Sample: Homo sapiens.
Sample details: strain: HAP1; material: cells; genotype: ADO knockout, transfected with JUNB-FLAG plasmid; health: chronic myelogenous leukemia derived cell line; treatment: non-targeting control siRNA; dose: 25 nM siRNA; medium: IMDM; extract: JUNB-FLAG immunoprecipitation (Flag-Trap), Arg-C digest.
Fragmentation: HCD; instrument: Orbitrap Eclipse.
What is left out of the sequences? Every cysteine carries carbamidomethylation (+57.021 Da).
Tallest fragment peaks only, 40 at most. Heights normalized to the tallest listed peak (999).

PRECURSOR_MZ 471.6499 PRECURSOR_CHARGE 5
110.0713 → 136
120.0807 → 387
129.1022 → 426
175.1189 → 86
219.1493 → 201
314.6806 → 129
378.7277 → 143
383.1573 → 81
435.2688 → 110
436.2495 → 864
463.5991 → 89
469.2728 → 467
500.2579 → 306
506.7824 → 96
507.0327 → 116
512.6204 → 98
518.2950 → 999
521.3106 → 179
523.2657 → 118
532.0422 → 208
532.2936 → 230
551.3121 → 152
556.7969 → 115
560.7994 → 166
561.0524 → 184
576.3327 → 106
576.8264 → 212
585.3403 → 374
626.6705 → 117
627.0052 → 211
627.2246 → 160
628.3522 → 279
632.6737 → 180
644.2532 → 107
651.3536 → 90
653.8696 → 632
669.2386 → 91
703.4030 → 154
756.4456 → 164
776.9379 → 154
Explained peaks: y1 +R at 175.12 | y4 +NNP at 500.26 | y5 +K at 628.35 | y5++ at 314.68 | y6 +K at 756.45 | y6++ at 378.73 | y7++ +I at 435.27 | y9++ +TA at 521.31 | y10++ +Q at 585.34 | y11++ +H at 653.87 | y11+++ at 436.25 | y12++ +V at 703.40 | y12+++ at 469.27 | y13++ +F at 776.94 | y13+++ at 518.30 | y14+++ +V at 551.31 | y16+++ +ED at 632.67 | y10-H2O++ at 576.33 | y10-NH3++ at 576.83 | H immonium at 110.07 | F immonium at 120.08
Candidate peptides: {"NDTKEDVFVHQTAIKKNNPR": "99%"}
Mods: none
Monoisotopic mass: 2353.2139 Da
Matched intensity: 68%
Bond coverage: 12 of 19
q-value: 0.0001
Measured neutral mass: 2353.213 Da
Stretches of unproven order: N1-K4, E5-D6, T12-A13, N17-P19